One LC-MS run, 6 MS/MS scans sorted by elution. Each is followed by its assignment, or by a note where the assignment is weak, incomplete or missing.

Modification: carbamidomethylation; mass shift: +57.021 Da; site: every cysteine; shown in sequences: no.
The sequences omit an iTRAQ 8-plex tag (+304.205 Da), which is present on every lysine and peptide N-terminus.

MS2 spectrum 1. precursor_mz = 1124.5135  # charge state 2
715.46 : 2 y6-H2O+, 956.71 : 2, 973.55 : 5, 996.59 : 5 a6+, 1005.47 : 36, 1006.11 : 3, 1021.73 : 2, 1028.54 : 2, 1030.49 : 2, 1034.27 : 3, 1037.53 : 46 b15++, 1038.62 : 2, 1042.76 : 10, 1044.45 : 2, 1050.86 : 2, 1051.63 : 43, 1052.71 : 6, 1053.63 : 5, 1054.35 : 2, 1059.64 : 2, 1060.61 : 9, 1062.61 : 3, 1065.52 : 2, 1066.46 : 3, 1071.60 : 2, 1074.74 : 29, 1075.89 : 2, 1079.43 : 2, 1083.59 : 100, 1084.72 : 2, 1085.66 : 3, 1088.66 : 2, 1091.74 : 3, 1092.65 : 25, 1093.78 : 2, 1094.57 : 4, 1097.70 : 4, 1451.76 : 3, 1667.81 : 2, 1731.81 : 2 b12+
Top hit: M[Oxidation]SEAERQSM[Oxidation]ESERADR 0.60
Precursor neutral mass: 2247.012 Da

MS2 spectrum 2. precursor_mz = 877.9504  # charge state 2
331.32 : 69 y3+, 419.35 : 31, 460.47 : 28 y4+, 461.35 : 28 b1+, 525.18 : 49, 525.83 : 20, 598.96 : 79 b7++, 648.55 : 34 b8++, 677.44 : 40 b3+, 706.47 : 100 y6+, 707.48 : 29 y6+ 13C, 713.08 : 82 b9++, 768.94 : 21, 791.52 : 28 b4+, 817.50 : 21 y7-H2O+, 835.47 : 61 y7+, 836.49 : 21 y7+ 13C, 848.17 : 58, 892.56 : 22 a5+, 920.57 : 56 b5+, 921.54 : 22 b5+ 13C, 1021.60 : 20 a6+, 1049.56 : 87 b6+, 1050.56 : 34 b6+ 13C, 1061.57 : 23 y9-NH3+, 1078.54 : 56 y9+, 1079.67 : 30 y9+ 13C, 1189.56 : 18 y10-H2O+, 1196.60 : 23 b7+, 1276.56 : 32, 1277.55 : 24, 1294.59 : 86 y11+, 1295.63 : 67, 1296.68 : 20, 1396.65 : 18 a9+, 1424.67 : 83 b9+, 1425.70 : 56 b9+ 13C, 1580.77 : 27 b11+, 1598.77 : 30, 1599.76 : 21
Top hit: RSENEEFVEVGR 0.99
Matched intensity: 77%; Precursor neutral mass: 1753.886 Da

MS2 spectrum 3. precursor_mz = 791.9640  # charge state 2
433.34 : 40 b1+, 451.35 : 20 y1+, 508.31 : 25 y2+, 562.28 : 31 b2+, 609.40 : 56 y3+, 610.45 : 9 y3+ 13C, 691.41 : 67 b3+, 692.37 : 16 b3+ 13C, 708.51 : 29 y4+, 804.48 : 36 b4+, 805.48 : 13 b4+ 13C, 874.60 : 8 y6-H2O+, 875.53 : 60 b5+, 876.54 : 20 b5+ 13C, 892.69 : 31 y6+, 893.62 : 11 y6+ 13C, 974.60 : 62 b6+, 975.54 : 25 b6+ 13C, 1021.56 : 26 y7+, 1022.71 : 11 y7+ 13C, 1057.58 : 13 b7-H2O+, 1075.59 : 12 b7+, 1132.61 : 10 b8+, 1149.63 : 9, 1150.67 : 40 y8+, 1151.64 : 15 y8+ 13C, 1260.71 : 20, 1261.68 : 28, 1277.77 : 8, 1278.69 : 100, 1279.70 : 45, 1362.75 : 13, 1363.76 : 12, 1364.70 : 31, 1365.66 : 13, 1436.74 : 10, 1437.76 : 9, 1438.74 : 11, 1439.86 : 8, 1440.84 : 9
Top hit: QEEIAVTGK 0.99
Matched intensity: 68%; Precursor neutral mass: 1581.913 Da

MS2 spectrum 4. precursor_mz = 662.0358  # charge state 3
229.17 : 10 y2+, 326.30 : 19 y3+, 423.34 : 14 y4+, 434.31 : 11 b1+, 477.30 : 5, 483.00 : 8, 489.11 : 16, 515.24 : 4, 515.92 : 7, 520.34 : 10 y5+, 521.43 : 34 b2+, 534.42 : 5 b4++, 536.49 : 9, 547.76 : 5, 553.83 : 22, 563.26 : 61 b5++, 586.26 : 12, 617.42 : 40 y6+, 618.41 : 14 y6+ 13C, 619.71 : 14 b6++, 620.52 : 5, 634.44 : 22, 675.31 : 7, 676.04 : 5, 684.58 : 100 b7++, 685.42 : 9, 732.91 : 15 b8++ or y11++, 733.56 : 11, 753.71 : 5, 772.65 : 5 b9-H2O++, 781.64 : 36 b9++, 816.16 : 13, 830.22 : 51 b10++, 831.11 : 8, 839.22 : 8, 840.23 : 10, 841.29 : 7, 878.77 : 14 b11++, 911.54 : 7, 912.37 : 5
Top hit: ESNKGNEPPPPPL 0.99
Matched intensity: 68%; Precursor neutral mass: 1983.086 Da

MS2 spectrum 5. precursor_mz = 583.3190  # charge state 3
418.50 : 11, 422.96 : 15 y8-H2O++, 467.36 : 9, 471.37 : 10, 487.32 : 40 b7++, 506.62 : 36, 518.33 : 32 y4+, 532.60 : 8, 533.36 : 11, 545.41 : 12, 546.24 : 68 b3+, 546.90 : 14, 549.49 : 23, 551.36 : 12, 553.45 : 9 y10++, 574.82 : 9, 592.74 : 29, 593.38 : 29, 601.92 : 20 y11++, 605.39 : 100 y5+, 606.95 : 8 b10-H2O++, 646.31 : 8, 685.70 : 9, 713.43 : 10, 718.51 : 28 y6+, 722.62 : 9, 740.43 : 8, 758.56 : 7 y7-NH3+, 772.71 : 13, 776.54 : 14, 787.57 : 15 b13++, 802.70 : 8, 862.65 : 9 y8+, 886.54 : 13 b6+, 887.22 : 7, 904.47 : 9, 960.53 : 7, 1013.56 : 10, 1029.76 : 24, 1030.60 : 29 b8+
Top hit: LGAPENSGISTLER 0.99
Matched intensity: 53%; Precursor neutral mass: 1746.935 Da

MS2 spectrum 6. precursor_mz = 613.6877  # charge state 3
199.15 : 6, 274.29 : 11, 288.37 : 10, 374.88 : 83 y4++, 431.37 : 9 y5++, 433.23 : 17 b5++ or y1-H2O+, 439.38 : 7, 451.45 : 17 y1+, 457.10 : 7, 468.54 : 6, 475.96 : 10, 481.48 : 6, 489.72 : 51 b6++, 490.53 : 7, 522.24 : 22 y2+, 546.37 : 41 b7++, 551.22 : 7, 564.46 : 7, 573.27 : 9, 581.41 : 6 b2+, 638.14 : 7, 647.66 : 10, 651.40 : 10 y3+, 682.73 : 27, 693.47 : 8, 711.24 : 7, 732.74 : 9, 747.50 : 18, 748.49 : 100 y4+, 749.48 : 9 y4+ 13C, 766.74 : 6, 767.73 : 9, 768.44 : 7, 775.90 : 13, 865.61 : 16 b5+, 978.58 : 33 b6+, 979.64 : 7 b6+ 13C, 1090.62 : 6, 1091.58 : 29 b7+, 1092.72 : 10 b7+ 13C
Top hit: EM[Oxidation]VQGLLPEAK 0.99
Matched intensity: 68%; Precursor neutral mass: 1838.041 Da

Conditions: Biological source: Rattus rattus. Experimental condition: material: INS-1E insulinoma cells; strain: INS-1E. Enzyme used for proteolysis: trypsin. MS2 spectra: CID, acquired on LTQ Orbitrap Velos. Expect fragment mass errors of up to 0.5 m/z.